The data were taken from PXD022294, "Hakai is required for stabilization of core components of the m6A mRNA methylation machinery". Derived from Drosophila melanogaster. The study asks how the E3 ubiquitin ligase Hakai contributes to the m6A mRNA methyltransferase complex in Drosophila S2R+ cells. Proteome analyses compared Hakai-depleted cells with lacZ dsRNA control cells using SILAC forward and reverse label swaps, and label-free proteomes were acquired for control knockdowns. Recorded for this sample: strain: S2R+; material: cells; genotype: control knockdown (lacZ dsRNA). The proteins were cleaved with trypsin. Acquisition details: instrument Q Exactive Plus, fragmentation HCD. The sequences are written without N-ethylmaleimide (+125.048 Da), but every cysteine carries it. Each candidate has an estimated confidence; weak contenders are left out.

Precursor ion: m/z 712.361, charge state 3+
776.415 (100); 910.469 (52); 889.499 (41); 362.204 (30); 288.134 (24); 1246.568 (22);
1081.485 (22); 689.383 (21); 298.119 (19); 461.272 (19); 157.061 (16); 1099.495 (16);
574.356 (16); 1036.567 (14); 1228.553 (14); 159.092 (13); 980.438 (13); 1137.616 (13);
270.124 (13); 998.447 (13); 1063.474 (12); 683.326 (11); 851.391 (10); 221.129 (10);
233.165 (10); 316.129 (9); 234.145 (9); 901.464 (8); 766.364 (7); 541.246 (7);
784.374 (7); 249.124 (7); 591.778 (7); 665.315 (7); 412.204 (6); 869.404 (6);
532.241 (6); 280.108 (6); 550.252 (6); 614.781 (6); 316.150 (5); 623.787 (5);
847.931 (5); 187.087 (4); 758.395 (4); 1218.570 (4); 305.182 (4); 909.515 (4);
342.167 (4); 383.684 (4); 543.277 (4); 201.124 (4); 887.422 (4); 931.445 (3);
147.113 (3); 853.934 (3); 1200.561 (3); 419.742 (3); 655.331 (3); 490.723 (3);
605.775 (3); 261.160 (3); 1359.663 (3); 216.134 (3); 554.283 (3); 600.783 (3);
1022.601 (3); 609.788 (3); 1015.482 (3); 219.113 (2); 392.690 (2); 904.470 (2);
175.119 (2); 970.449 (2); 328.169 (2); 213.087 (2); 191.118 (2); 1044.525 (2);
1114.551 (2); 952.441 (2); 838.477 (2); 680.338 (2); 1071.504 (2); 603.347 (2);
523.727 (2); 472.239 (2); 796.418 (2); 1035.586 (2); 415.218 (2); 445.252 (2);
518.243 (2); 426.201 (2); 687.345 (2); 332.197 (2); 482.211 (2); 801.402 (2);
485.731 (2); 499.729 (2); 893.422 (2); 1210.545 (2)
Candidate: EWPRNWETFISDIVGASK
Confidence in the match: 90%
Formula: C98H143N25O29; Calculated monoisotopic mass: 2134.0484 Da; Share of listed intensity explained: 77%; Protein: Exportin-1 (emb, Q9TVM2); Residues: 138-155; Observed mass: 2134.061 Da; Residues the ladder does not order: E1-W2, P3-N5
Identified fragments: 147.11 (y1) | 234.15 (y2) | 305.18 (y3) | 362.20 (y4) | 461.27 (y5) | 574.36 (y6) | 689.38 (y7) | 776.42 (y8) | 889.50 (y9) | 445.25 (y9(2+)) | 1036.57 (y10) | 1137.62 (y11) | 910.47 (y16(2+)) | 316.13 (b2) | 683.33 (b5) | 342.17 (b5(2+)) | 869.40 (b6) | 998.45 (b7) | 499.73 (b7(2+)) | 1099.50 (b8) | 550.25 (b8(2+)) | 1246.57 (b9) | 623.79 (b9(2+)) | 216.13 (y2-H2O) | 901.46 (y16-H2O(2+)) | 298.12 (b2-H2O) | 665.32 (b5-H2O) | 851.39 (b6-H2O) | 426.20 (b6-H2O(2+)) | 980.44 (b7-H2O) | 490.72 (b7-H2O(2+)) | 1081.49 (b8-H2O) | 541.25 (b8-H2O(2+)) | 1228.55 (b9-H2O) | 614.78 (b9-H2O(2+)) | 288.13 (a2) | 655.33 (a5) | 970.45 (a7) | 1071.50 (a8) | 1218.57 (a9) | 201.12 (IS internal) | 221.13 (TF-CO internal) | 233.17 (FI-CO internal) | 249.12 (TF internal) | 261.16 (FI internal) | 316.15 (ISD internal) | 415.22 (SDIV internal) | 554.28 (WPRN internal) | 784.37 (PRNWET internal) | 159.09 (imm. W)